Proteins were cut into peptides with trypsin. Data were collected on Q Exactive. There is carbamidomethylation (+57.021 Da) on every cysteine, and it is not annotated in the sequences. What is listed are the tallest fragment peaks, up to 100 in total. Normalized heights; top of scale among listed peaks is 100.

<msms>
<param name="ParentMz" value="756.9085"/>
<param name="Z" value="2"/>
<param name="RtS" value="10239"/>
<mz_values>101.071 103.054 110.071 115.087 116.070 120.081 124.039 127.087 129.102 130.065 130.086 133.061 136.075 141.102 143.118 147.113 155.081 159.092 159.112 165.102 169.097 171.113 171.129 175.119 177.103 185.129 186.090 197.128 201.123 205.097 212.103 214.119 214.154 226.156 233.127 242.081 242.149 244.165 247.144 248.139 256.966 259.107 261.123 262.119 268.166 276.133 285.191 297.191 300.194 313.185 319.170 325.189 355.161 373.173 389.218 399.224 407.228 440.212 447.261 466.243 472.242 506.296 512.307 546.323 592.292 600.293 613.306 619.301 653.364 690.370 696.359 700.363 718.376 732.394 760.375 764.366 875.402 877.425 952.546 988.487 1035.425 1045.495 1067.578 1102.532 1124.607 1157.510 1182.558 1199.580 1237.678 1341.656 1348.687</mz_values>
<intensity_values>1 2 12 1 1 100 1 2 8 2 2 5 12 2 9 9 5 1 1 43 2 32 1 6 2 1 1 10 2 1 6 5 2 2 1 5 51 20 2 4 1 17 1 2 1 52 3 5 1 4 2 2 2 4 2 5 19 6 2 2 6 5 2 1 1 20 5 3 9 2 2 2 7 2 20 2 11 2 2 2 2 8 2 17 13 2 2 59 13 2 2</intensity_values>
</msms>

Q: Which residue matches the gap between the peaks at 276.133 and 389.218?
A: They sit 113.085 apart, and that matches leucine or isoleucine (L/I) (residue mass 113.084).

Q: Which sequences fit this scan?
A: FQIGDSLVFVYPK [99%]

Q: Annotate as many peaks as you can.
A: 101.07 (imm Q), 120.08 (imm F), 129.10 (y1-H2O), 130.09 (y1-NH3), 136.08 (imm Y), 147.11 (y1), 226.16 (y2-H2O), 244.17 (y2), 248.14 (a2), 259.11 (b2-NH3), 276.13 (b2), 373.17 (internal IGDS), 389.22 (b3), 407.23 (y3), 447.26 (internal SLVF), 506.30 (y4), 653.36 (y5), 952.55 (y8), 1067.58 (y9), 1124.61 (y10), 1237.68 (y11), 1348.69 (b12-H2O)
Likely co-fragmented peptide: VAAAPGGLDFFFGSR (2+), giving 171.11 (b2), 175.12 (y1), 242.15 (b3), 313.19 (b4), 319.17 (y3), 466.24 (y4), 613.31 (y5), 760.38 (y6), 875.40 (y7), 988.49 (y8), 1102.53 (y10), 1199.58 (y11), 1341.66 (y13)